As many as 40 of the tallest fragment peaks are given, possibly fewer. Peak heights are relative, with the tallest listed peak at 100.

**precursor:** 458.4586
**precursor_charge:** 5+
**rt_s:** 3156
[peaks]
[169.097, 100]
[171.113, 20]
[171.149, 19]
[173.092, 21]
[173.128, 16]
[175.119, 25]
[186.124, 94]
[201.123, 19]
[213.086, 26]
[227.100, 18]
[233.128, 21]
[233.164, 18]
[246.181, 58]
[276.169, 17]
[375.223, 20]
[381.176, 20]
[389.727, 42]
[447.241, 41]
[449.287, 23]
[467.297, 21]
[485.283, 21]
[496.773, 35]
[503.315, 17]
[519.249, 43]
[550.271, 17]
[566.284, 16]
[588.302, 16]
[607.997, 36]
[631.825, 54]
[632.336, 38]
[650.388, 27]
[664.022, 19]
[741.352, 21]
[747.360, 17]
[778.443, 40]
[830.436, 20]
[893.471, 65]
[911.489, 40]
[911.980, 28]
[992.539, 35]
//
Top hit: IGKPAPDFKATAVVDGAFKEVK (probable)
Modifications: none; Calculated monoisotopic mass: 2287.2576 Da; Explained intensity: 66%; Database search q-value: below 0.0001; Organism: Homo sapiens; Order not fixed by the main ion series: I1-G2, P4-A5, P6-V13, G16-A17, V21-K22
Peaks accounted for: 169.097 is internal-PA, 171.113 is b2, 173.092 is internal-AT, 186.124 is internal-GK, 213.086 is internal-PD, 246.181 is y2, 276.169 is internal-FK, 375.223 is y3, 381.176 is internal-PAPD, 389.727 is y7 2+, 447.241 is y8 2+, 449.287 is b5-H2O, 467.297 is b5, 496.773 is y9 2+, 503.315 is y4, 607.997 is y17 3+, 650.388 is y5, 664.022 is y19 3+, 778.443 is y7, 893.471 is y8, 911.489 is y17 2+, 992.539 is y9

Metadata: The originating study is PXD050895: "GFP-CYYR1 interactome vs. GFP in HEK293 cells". The sample under study is from Homo sapiens. Experimental condition: strain: HEK293; material: cell lysate; extract: GFP-Trap affinity pull-down. Enzyme used for proteolysis: trypsin. Fragmentation by HCD; spectra measured on Q Exactive HF-X.